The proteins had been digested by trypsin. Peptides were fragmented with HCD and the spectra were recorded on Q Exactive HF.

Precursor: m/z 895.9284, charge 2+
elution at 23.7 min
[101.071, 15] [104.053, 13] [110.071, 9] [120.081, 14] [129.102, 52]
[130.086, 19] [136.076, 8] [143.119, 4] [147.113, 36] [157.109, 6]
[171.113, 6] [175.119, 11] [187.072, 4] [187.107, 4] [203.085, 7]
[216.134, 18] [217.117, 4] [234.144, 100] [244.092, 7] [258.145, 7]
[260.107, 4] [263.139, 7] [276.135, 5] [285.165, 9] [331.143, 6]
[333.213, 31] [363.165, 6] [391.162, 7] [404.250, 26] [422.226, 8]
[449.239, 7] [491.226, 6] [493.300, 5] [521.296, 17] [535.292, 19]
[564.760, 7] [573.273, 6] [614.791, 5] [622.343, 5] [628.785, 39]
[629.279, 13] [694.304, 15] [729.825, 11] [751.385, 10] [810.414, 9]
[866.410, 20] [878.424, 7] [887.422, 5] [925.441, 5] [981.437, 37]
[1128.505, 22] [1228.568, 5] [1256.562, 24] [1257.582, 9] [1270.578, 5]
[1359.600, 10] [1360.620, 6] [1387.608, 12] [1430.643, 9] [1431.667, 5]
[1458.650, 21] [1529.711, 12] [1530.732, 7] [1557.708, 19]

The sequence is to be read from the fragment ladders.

Precursor m/z 895.9284, charge 2+, neutral mass 1789.842 Da.

In the y series, reading runs from the C-terminus and begins at water plus a proton (19.018):
y1 147.113: +128.095 = K
y2 234.144: +87.031 = S
y3 333.213: +99.069 = V
y4 404.250: +71.037 = A
y5 535.292: +131.042 = M
y7 810.414: +275.122 = possibly F + Q, or K + M(+15.99)
y8 925.441: +115.027 = D
y? 1270.578: +345.137 = a gap, left open
Final y -> MH+: 520.27 = a gap, left open

Reading from the N-terminal end, the b series starts at a proton (1.007):
b2 285.165: +284.158 = possibly Q + R
b3 422.226: +137.061 = H
b4 521.296: +99.070 = V
b5 622.343: +101.047 = T
b6 751.385: +129.042 = E
b7 866.410: +115.025 = D
b8 981.437: +115.027 = D
b9 1128.505: +147.068 = F
b10 1256.562: +128.057 = Q
b11 1387.608: +131.046 = M
b12 1458.650: +71.042 = A
b13 1557.708: +99.058 = V
From the last b ion to the whole peptide (MH+, less water): 215.13 = possibly K + S

What the steps support is [284.158 Da]HVTEDDFQMAVSK; they leave the rest open.

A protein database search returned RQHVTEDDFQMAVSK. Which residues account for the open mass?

RQ accounts for the 284.158 gap (calc. 284.160).
The whole peptide comes to 1789.842 Da, against 1789.842 measured.

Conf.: 0.99
Explained peaks:
101.07 → immonium Q
104.05 → immonium M
110.07 → immonium H
120.08 → immonium F
129.10 → y1-H2O+
130.09 → y1-NH3+
143.12 → int. AV-CO
147.11 → y1+
171.11 → int. AV
187.11 → int. VS
203.09 → int. MA
216.13 → y2-H2O+
217.12 → y2-NH3+
234.14 → y2+
258.15 → int. AVS
260.11 → int. QM
276.14 → int. FQ
285.17 → b2+
331.14 → int. QMA
333.21 → y3+
391.16 → int. DFQ
404.25 → y4+
422.23 → b3+
491.23 → b8++
493.30 → a4+
521.30 → b4+
535.29 → y5+
564.76 → b9++
622.34 → b5+
628.79 → b10++
694.30 → b11++
729.83 → b12++
751.39 → b6+
810.41 → y7+
866.41 → b7+
887.42 → parent-NH3++
925.44 → y8+
981.44 → b8+
1128.51 → b9+
1228.57 → a10+
1256.56 → b10+
1270.58 → y11+
1387.61 → b11+
1430.64 → a12+
1458.65 → b12+
1529.71 → a13+
1557.71 → b13+